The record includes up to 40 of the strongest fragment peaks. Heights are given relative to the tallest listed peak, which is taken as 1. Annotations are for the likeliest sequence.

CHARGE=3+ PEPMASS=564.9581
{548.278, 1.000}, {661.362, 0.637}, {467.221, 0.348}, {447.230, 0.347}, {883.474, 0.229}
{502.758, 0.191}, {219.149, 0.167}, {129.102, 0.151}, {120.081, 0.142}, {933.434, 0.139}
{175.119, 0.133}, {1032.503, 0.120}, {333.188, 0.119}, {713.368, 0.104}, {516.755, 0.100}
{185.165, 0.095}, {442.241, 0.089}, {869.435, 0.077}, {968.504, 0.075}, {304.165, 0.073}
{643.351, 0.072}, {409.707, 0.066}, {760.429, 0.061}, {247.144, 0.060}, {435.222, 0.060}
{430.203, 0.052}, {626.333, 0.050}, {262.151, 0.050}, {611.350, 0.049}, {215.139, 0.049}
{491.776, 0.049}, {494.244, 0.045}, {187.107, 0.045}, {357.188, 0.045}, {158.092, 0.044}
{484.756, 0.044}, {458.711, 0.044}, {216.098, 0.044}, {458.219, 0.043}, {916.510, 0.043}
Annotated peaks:
- 175.119: y1+ +R
- 262.151: y2+ +S
- 333.188: y3+ +A
- 447.230: y4+ +N
- 548.278: y5+ +T
- 661.362: y6+ +L
- 760.429: y7+ +V
- 129.102: b2++ +KK
- 409.707: b7++
- 933.434: b8+ +D
- 467.221: b8++
- 1032.503: b9+ +V
- 516.755: b9++
- 158.092: y1-NH3+
- 430.203: y4-NH3+
- 643.351: y6-H2O+
- 869.435: b8-CH4SO+
- 458.219: b8-H2O++
- 458.711: b8-NH3++
- 968.504: b9-CH4SO+
- 215.139: internal LT
- 216.098: internal TN
Proposed sequence: KKM[+15.9949]GLEDDVLTNASR
Match confidence: almost certain
Mods: oxidation on M3
Formula: C69H121N21O26S
Monoisotopic mass: 1691.8512 Da
Error: +0.7 ppm
Intensity explained: 70%
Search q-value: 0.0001
Observed mass: 1691.852 Da
Residues the ladder does not order: M3-D7
Looks chimeric with: FVGLSHNTVR, 2+, precursor 565.31. Ions: b2+ 247.144, b3+ 304.165, y5+ 626.333, y6+ 713.368, y8+ 883.474

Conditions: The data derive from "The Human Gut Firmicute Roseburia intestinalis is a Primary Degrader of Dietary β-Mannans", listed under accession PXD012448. The sample was sourced from Roseburia intestinalis L1-82. Recorded for this sample: strain: L1-82; genome: PRJNA30005; medium: YCFA with 0.5% glucose; time: mid-exponential phase. Protease used: trypsin. The peptide ions were fragmented by HCD; the mass spectrometer was Q Exactive.